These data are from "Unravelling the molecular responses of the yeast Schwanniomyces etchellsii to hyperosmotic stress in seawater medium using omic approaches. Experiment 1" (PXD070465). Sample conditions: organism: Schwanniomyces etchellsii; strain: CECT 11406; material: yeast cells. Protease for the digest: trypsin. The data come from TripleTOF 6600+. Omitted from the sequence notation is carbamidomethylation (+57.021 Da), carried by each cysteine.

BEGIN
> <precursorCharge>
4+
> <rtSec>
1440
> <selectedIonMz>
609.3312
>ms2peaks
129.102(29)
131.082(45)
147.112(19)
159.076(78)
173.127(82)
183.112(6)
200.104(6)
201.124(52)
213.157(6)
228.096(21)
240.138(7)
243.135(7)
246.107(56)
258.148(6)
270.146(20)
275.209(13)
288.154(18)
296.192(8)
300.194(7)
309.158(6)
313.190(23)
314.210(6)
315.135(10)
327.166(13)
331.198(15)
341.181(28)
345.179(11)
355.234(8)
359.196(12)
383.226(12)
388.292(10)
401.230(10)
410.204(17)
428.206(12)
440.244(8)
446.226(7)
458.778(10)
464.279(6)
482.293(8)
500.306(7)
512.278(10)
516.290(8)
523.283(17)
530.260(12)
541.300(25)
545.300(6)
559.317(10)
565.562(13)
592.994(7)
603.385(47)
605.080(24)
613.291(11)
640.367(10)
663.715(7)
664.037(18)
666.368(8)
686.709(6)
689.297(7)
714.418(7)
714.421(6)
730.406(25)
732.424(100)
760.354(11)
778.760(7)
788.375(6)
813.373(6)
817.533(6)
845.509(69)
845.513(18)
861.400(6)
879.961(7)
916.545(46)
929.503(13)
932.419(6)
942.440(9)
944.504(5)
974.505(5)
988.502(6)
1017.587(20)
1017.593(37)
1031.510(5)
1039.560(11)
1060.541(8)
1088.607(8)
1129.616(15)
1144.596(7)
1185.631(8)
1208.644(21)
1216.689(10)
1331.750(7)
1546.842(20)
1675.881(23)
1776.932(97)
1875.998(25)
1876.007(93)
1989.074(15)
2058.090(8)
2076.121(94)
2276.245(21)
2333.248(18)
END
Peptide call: TGSISIVTESKDQATAIESQLKK
P(correct): 99%
Calculated monoisotopic mass: 2433.2962 Da
Precursor mass error: -0.2 ppm
Intensity explained: 73%
Backbone bonds with an ion: 20 of 22
Measured neutral mass: 2433.296 Da
Residues the ladder does not order: Q13-A14, S19-Q20
Ion assignments: 129.10 is y1-H2O, 131.08 is a2, 147.11 is y1, 159.08 is b2, 173.13 is internal-SI-CO, 183.11 is internal-SI-H2O, 200.10 is internal-QA, 201.12 is internal-SI, 213.16 is internal-IV, 228.10 is b3-H2O, 243.14 is internal-IE, 246.11 is b3, 270.15 is internal-SIS-H2O, 275.21 is y2, 288.15 is internal-SIS, 300.19 is internal-SIV, 314.21 is internal-ISI, 327.17 is internal-ESK-H2O, 331.20 is a4, 341.18 is b4-H2O, 345.18 is internal-ESK, 359.20 is b4, 388.29 is y3, 428.21 is b5-H2O, 446.23 is b5, 458.78 is y8²⁺, 516.29 is y14³⁺, 541.30 is b6-H2O, 559.32 is b6, 592.99 is y16³⁺, 603.39 is y5, 605.08 is prec-NH3⁴⁺, 640.37 is b7-H2O, 666.37 is y12²⁺, 714.42 is y6-H2O, 730.41 is y13²⁺, 732.42 is y6, 845.51 is y7, 879.96 is y16-H2O²⁺, 916.55 is y8, 929.50 is y17-H2O²⁺, 1017.59 is y9, 1129.62 is y21-H2O²⁺, 1144.60 is b22²⁺, 1216.69 is y11, 1546.84 is y14, 1675.88 is y15, 1776.93 is y16, 1876.00 is y17, 1989.07 is y18, 2058.09 is y19-H2O, 2076.12 is y19, 2276.25 is y21, 2333.25 is y22